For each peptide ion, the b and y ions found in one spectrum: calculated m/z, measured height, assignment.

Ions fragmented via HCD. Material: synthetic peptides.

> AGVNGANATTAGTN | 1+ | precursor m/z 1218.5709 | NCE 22
- {655.316, 34} "b8"
- {749.342, 26} "y8"
- {756.363, 41} "b9"
- {857.411, 57} "b10"
- {928.448, 100} "b11"
- {1086.517, 42} "b13"

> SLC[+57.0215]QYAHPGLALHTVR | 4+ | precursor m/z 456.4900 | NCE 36
- {175.119, 34} "y1"
- {201.123, 23} "b2"
- {256.651, 29} "y4^2"
- {274.187, 10} "y2"
- {313.193, 7} "y5^2"
- {321.863, 6} "y9^3"
- {348.711, 7} "y6^2"
- {361.154, 3} "b3"
- {367.549, 4} "y10^3"
- {375.235, 51} "y3"
- {391.228, 2} "y11^3"
- {405.253, 6} "y7^2"
- {433.764, 11} "y8^2"
- {445.582, 2} "y12^3"
- {482.290, 44} "y9^2"
- {512.294, 63} "y4"
- {550.820, 6} "y10^2"
- {625.378, 32} "y5"
- {667.870, 4} "y12^2"
- {696.415, 41} "y6"
- {809.499, 15} "y7"
- {866.521, 40} "y8"
- {963.573, 100} "y9"
- {1100.632, 3} "y10"

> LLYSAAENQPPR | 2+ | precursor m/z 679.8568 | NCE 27
- {175.119, 7} "y1"
- {227.175, 87} "b2"
- {272.172, 10} "y2"
- {369.224, 100} "y3"
- {370.688, 1} "y6^2"
- {390.239, 15} "b3"
- {406.206, 1} "y7^2"
- {441.725, 6} "y8^2"
- {477.271, 7} "b4"
- {485.241, 5} "y9^2"
- {497.283, 15} "y4"
- {548.308, 6} "b5"
- {566.773, 38} "y10^2"
- {611.326, 36} "y5"
- {619.345, 6} "b6"
- {623.315, 3} "y11^2"
- {740.369, 52} "y6"
- {748.388, 3} "b7"
- {811.406, 93} "y7"
- {862.430, 3} "b8"
- {882.443, 55} "y8"
- {969.475, 95} "y9"
- {990.489, 11} "b9"
- {1087.542, 1} "b10"
- {1132.538, 83} "y10"
- {1245.622, 3} "y11"

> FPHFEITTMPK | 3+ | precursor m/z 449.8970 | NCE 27
- {147.113, 23} "y1"
- {238.631, 3} "y4^2"
- {244.166, 100} "y2"
- {245.128, 5} "b2"
- {289.154, 6} "y5^2"
- {329.653, 21} "b5^2"
- {375.206, 23} "y3"
- {382.187, 17} "b3"
- {386.195, 4} "b6^2"
- {436.719, 4} "b7^2"
- {476.254, 41} "y4"
- {529.256, 7} "b4"
- {552.281, 18} "y9^2"
- {577.301, 69} "y5"
- {600.808, 45} "y10^2"
- {658.298, 47} "b5"
- {690.385, 11} "y6"
- {771.382, 18} "b6"
- {819.428, 5} "y7"
- {872.430, 2} "b7"
- {966.496, 15} "y8"
- {973.478, 2} "b8"

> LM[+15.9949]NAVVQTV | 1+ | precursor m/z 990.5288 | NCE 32
- {118.086, 2} "y1"
- {219.134, 2} "y2"
- {261.127, 35} "b2"
- {347.193, 4} "y3"
- {375.170, 43} "b3"
- {446.207, 100} "b4"
- {545.275, 54} "b5"
- {644.344, 13} "b6"
- {772.402, 3} "b7"
- {873.450, 2} "b8"

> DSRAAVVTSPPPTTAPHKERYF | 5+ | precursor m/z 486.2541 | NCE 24
- {166.086, 14} "y1"
- {251.124, 6} "b5^2"
- {300.659, 9} "b6^2"
- {350.193, 7} "b7^2"
- {371.698, 2} "y5^2"
- {400.717, 9} "b8^2"
- {430.204, 2} "b4"
- {444.233, 6} "b9^2"
- {449.567, 3} "y11^3"
- {481.917, 15} "y12^3"
- {488.754, 8} "y7^2"
- {501.242, 48} "b5"
- {514.268, 77} "y13^3"
- {524.272, 5} "y8^2"
- {543.279, 4} "y14^3"
- {574.796, 12} "y9^2"
- {600.310, 100} "b6"
- {605.323, 2} "b18^3"
- {625.320, 16} "y10^2"
- {673.846, 64} "y11^2"
- {699.378, 17} "b7"
- {700.371, 6} "b20^3"
- {722.373, 36} "y12^2"
- {742.388, 3} "y5"
- {742.399, 3} "y20^3"
- {770.899, 21} "y13^2"
- {771.410, 18} "y21^3"
- {800.426, 2} "b8"
- {814.415, 8} "y14^2"
- {864.939, 3} "y15^2"
- {976.500, 5} "y7"

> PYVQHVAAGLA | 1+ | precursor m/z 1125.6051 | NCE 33
- {261.123, 22} "b2"
- {360.192, 23} "b3"
- {488.250, 41} "b4"
- {625.309, 100} "b5"
- {638.362, 19} "y7"
- {724.378, 61} "b6"
- {795.415, 32} "b7"
- {866.452, 16} "b8"
- {923.473, 11} "b9"
- {1036.557, 10} "b10"

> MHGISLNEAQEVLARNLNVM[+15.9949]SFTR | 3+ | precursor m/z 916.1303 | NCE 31
- {175.119, 8} "y1"
- {269.107, 100} "b2"
- {326.128, 44} "b3"
- {377.189, 1} "b7^2"
- {423.235, 1} "y3"
- {439.212, 18} "b4"
- {510.267, 2} "y4"
- {526.244, 5} "b5"
- {639.328, 3} "b6"
- {657.302, 1} "y5"
- {662.843, 2} "y11^2"
- {719.385, 2} "y12^2"
- {753.371, 3} "b7"
- {768.919, 5} "y13^2"
- {833.441, 2} "y14^2"
- {882.414, 3} "b8"
- {897.470, 3} "y15^2"
- {932.989, 7} "y16^2"
- {997.510, 4} "y17^2"
- {1054.531, 16} "y18^2"
- {1097.541, 2} "y9"
- {1111.073, 9} "y19^2"
- {1154.589, 34} "y20^2"
- {1211.131, 10} "y21^2"
- {1239.642, 56} "y22^2"
- {1308.172, 2} "y23^2"

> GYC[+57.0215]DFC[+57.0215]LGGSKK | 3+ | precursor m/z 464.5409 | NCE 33
- {147.113, 54} "y1"
- {221.092, 11} "b2"
- {238.645, 8} "y5^2"
- {275.208, 16} "y2"
- {375.202, 10} "y7^2"
- {381.123, 7} "b3"
- {419.261, 11} "y4"
- {448.737, 13} "y8^2"
- {476.283, 100} "y5"
- {506.250, 9} "y9^2"
- {586.265, 57} "y10^2"
- {589.367, 42} "y6"
- {643.218, 8} "b5"
- {749.397, 43} "y7"
- {896.466, 26} "y8"
- {1011.493, 6} "y9"

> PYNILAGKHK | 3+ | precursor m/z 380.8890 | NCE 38
- {147.113, 17} "y1"
- {261.123, 41} "b2"
- {284.172, 36} "y2"
- {375.166, 100} "b3"
- {469.288, 7} "y4"
- {488.250, 9} "b4"
- {522.303, 3} "y9^2"
- {540.325, 22} "y5"
- {653.409, 6} "y6"

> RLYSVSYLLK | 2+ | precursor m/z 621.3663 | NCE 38
- {147.113, 47} "y1"
- {260.197, 29} "y2"
- {270.192, 1} "b2"
- {310.182, 1} "b5^2"
- {353.698, 4} "b6^2"
- {373.281, 5} "y3"
- {433.256, 2} "b3"
- {520.288, 9} "b4"
- {536.344, 1} "y4"
- {619.356, 13} "b5"
- {623.376, 1} "y5"
- {706.388, 63} "b6"
- {869.452, 100} "b7"
- {982.536, 57} "b8"
- {1095.620, 11} "b9"

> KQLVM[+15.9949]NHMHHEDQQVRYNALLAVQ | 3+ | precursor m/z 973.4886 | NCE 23
- {147.076, 100} "y1"
- {246.145, 62} "y2"
- {257.161, 5} "b2"
- {317.182, 19} "y3"
- {430.266, 13} "y4"
- {568.279, 6} "b9^2"
- {701.329, 6} "b11^2"
- {758.843, 17} "b12^2"
- {936.436, 7} "b15^2"
- {1188.558, 7} "b19^2"
- {1245.100, 31} "b20^2"
- {1301.642, 28} "b21^2"
- {1337.161, 52} "b22^2"
- {1386.695, 32} "b23^2"

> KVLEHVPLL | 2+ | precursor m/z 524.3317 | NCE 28
- {132.102, 6} "y1"
- {228.171, 4} "b2"
- {245.186, 9} "y2"
- {304.182, 3} "b5^2"
- {341.255, 3} "b3"
- {342.239, 82} "y3"
- {353.716, 9} "b6^2"
- {402.242, 28} "b7^2"
- {441.307, 7} "y4"
- {458.784, 48} "b8^2"
- {470.297, 3} "b4"
- {607.356, 16} "b5"
- {706.425, 100} "b6"
- {803.477, 2} "b7"
- {820.493, 8} "y7"
- {916.561, 5} "b8"
- {919.561, 5} "y8"